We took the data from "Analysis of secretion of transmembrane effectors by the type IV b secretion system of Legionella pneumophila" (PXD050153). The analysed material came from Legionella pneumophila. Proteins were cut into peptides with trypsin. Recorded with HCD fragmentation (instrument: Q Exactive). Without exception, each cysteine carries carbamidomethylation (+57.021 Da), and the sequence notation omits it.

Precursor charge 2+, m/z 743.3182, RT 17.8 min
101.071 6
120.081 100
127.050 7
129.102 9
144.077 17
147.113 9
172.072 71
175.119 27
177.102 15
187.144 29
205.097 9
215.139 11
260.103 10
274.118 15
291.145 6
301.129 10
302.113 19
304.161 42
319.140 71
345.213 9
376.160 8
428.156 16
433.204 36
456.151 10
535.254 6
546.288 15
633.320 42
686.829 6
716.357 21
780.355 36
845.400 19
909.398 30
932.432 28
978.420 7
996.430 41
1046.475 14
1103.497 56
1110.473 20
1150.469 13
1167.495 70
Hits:
* NGFGNSEM(+15.99)SLEER 99%
Modified residues: oxidation on M8
Monoisotopic mass: 1484.6202 Da
Bonds covered: 11 of 12
Neutral mass: 1484.622 Da
Matched peaks: imm(F) at 120.08; a2 at 144.08; b2 at 172.07; y1 at 175.12; int(GF-CO) at 177.10; int(GF) at 205.10; a3 at 291.15; b3-H2O at 301.13; b3-NH3 at 302.11; y2 at 304.16; b3 at 319.14; b4 at 376.16; y3 at 433.20; y4 at 546.29; y5 at 633.32; y6-CH4SO at 716.36; y6 at 780.36; y7-CH4SO at 845.40; y7 at 909.40; y8-CH4SO at 932.43; y8-H2O at 978.42; y8 at 996.43; y9-CH4SO at 1046.48; y10-CH4SO at 1103.50; y9 at 1110.47; y10-NH3 at 1150.47; y10 at 1167.50